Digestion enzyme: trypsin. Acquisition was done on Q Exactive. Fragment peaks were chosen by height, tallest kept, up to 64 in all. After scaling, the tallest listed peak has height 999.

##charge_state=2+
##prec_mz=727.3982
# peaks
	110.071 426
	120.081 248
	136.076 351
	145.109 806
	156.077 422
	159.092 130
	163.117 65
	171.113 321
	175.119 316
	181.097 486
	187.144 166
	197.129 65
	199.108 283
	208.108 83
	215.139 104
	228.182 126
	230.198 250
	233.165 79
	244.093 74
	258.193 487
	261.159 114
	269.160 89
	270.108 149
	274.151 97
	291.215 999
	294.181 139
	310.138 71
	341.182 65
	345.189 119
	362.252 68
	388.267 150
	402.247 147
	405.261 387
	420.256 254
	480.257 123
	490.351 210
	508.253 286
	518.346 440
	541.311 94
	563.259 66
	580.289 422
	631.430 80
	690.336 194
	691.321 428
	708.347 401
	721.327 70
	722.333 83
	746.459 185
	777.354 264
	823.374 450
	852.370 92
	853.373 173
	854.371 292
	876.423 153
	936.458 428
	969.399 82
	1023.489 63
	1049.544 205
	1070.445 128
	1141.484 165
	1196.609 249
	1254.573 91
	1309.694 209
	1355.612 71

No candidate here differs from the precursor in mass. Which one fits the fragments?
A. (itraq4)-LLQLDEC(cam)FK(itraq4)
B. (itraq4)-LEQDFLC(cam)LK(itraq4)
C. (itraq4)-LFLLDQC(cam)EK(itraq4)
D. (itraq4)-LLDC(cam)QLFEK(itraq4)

Candidate C, (itraq4)-LFLLDQC(cam)EK(itraq4). How many b and y ions match? 3 for A, 3 for B, 13 for C and 4 for D.

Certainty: 0.99
Assignments: 291.215 -> y1, 420.256 -> y2, 580.289 -> y3, 708.347 -> y4, 823.374 -> y5, 936.458 -> y6, 1049.544 -> y7, 1196.609 -> y8, 258.193 -> b1, 405.261 -> b2, 518.346 -> b3, 631.430 -> b4, 746.459 -> b5, 402.247 -> y2-H2O, 563.259 -> y3-NH3, 690.336 -> y4-H2O, 691.321 -> y4-NH3, 230.198 -> a1, 490.351 -> a3, 233.165 -> FL-CO internal, 244.093 -> DQ internal, 261.159 -> FL internal, 120.081 -> Imm-F, 145.109 -> cleaved tag